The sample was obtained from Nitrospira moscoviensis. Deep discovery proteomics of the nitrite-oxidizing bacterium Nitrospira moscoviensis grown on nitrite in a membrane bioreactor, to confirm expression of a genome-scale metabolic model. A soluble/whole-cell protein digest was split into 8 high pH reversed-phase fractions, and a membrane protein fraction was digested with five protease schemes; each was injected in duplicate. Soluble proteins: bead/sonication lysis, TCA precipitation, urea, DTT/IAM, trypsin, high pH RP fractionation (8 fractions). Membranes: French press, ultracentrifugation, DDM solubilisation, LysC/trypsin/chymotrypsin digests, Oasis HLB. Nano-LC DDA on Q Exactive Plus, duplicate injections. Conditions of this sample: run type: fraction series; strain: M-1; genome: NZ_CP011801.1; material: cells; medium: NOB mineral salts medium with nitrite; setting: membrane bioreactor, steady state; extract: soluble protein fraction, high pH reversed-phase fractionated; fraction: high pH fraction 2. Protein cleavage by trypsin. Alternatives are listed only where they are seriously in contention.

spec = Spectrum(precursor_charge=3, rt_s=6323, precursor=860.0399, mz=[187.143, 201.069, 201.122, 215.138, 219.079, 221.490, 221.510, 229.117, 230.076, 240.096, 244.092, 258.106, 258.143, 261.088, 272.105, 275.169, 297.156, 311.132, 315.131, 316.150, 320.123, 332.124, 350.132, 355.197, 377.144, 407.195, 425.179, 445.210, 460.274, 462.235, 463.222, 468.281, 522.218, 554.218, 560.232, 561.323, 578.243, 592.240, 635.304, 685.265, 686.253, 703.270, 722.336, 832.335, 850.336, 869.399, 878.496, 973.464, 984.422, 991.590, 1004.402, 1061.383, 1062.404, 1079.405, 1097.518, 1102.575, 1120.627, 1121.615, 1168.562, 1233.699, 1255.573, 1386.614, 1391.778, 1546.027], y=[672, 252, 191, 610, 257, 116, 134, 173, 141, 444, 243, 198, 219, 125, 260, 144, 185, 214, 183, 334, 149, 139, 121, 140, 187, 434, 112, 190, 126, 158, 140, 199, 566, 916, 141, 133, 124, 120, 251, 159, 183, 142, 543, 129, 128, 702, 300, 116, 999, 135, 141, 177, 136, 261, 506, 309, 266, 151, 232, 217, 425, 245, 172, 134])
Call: EQANEMFGDGIMSAIDFSLDMEK
Confidence in the match: 99%
Modified residues: none; Chemical formula: C109H168N26O40S3; Protein: Cyanate hydratase (cynS, A0A0K2GAS4); Location: 100-122; Precursor neutral mass: 2577.098 Da; Residues the ladder does not order: E1-Q2, A3-M6, G8-G10, M21-K23
Ion assignments:
| m/z | ion |
|---|---|
| 201.069 | internal-MS-H2O |
| 201.122 | internal-SL |
| 219.079 | internal-MS |
| 229.117 | internal-ID |
| 230.076 | internal-GDG |
| 240.096 | b2-H2O+ |
| 244.092 | internal-NE |
| 258.106 | b2+ |
| 258.143 | y2-H2O+ |
| 261.088 | internal-EM |
| 311.132 | b3-H2O+ |
| 315.131 | internal-ANE |
| 316.150 | internal-SLD |
| 320.123 | internal-FGD |
| 332.124 | internal-DFS-H2O |
| 350.132 | internal-DFS |
| 377.144 | internal-FGDG |
| 407.195 | y3+ |
| 425.179 | b4-H2O+ |
| 522.218 | y4+ |
| 554.218 | b5-H2O+ |
| 635.304 | y5+ |
| 685.265 | b6-H2O+ |
| 686.253 | b6-NH3+ |
| 703.270 | b6+ |
| 722.336 | y6+ |
| 832.335 | b7-H2O+ |
| 850.336 | b7+ |
| 869.399 | y7+ |
| 984.422 | y8+ |
| 1061.383 | b10-H2O+ |
| 1062.404 | b10-NH3+ |
| 1079.405 | b10+ |
| 1097.518 | y9+ |
| 1168.562 | y10+ |
| 1255.573 | y11+ |
| 1386.614 | y12+ |